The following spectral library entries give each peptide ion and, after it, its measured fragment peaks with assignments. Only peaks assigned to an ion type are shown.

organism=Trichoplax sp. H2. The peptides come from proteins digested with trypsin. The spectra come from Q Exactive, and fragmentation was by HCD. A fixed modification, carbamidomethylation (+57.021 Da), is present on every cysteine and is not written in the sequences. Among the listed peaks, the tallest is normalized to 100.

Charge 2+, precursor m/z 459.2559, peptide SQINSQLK
peak 84.04 11 = Imm-Q-NH3
peak 84.08 81 = Imm-K-NH3
peak 86.10 100 = Imm-L/I
peak 87.06 8 = Imm-N
peak 101.07 4 = Imm-Q
peak 129.10 86 = y1-H2O
peak 130.09 28 = y1-NH3
peak 147.11 43 = y1
peak 199.07 10 = b2-NH3
peak 216.10 86 = b2
peak 260.20 11 = y2
peak 406.74 8 = y7-H2O++
peak 443.23 14 = b4
peak 450.75 11 = p-NH3++
peak 475.29 12 = y4
peak 589.33 24 = y5
peak 702.41 31 = y6
Estimated confidence: firm, 99%

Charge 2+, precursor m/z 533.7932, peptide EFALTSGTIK
peak 84.04 6 = Imm-E-H2O
peak 84.08 9 = Imm-K-NH3
peak 86.10 100 = Imm-L/I
peak 102.06 7 = a1
peak 120.08 19 = Imm-F
peak 129.10 15 = y1-H2O
peak 130.09 6 = y1-NH3
peak 147.11 9 = y1
peak 197.13 18 = int. LT-H2O
peak 215.14 4 = int. LT
peak 249.12 33 = a2
peak 259.11 7 = b2-H2O
peak 260.20 7 = y2
peak 277.12 8 = b2
peak 330.14 9 = b3-H2O
peak 386.73 3 = y8-H2O++
peak 418.26 3 = y4
peak 505.30 15 = y5
peak 606.34 50 = y6
peak 719.43 14 = y7
peak 790.47 16 = y8
Estimated confidence: firm, 99%

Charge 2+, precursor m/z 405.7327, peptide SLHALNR
peak 60.05 2 = a1
peak 86.10 47 = Imm-L/I
peak 87.06 5 = Imm-N
peak 110.07 73 = Imm-H
peak 173.13 48 = a2
peak 175.12 12 = y1
peak 181.11 4 = int. HA-CO
peak 201.12 5 = b2
peak 209.10 10 = int. HA
peak 251.15 2 = int. LH
peak 272.13 2 = y2-NH3
peak 289.16 2 = y2
peak 297.16 2 = y5-NH3++
peak 305.67 100 = y5++
peak 320.17 12 = b3-H2O
peak 338.18 11 = b3
peak 402.24 16 = y3
peak 436.23 5 = int. HALN
peak 473.28 36 = y4
peak 610.34 8 = y5
Estimated confidence: good, 95%